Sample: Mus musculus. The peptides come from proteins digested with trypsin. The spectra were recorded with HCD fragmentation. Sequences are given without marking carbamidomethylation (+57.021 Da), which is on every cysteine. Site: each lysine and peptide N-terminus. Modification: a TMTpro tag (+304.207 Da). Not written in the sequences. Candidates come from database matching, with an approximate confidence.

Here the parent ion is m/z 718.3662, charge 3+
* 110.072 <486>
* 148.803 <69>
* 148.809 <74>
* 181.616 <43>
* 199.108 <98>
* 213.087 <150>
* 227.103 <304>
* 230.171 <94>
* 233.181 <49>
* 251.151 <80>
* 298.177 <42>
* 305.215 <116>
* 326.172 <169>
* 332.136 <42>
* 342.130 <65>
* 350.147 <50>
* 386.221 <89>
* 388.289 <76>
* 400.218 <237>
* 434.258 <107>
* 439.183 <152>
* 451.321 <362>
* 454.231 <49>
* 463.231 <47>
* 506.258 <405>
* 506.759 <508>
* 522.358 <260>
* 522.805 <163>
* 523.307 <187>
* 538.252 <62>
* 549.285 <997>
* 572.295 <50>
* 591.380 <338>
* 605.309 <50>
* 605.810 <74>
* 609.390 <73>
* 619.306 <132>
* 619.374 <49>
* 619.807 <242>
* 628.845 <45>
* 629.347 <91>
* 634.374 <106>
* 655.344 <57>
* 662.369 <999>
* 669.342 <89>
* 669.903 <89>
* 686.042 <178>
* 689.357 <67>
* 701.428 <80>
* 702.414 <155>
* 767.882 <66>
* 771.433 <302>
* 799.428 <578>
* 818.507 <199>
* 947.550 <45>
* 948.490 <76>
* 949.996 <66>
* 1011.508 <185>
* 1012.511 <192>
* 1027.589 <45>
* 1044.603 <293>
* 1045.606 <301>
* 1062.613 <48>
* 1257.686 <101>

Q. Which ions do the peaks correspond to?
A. y1 +K at 451.321, y2 +A at 522.358, y3 +S[+79.9663] at 689.357, b1 +E at 434.258, b2 +D at 549.285, b3 +L at 662.369, b4 +H at 799.428, b4^2 at 400.218, b6 +PD at 1011.508, b6^2 at 506.258, b8^2 +PE at 619.306, y3-H3PO4 at 591.380, y5-H3PO4 at 818.507, y6-H3PO4 at 947.550, y7-H3PO4 at 1044.603, y7-H3PO4^2 at 522.805, y9-H3PO4^2 at 628.845, a3 at 634.374, a4 at 771.433, int PE-CO at 199.108, int PD at 213.087, int PE at 227.103, int LH at 251.151, int PEV at 326.172, int DPE at 342.130, int HPD at 350.147, int PDPE at 439.183, int PEVQ at 454.231, int DLHP at 463.231, int PDPEV at 538.252, immonium H at 110.072, tag ion at 305.215, b6^2 isotope at 506.759, y7-H3PO4^2 isotope at 523.307, b6 isotope at 1012.511, y7-H3PO4 isotope at 1045.606

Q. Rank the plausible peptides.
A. EDLHPDPEVQS[+79.9663]AK
Certainty: confident, 99%

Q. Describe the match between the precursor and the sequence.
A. Calculation gives m/z 718.3639, hence an error of +3.2 ppm.

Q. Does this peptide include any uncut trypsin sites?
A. None were missed.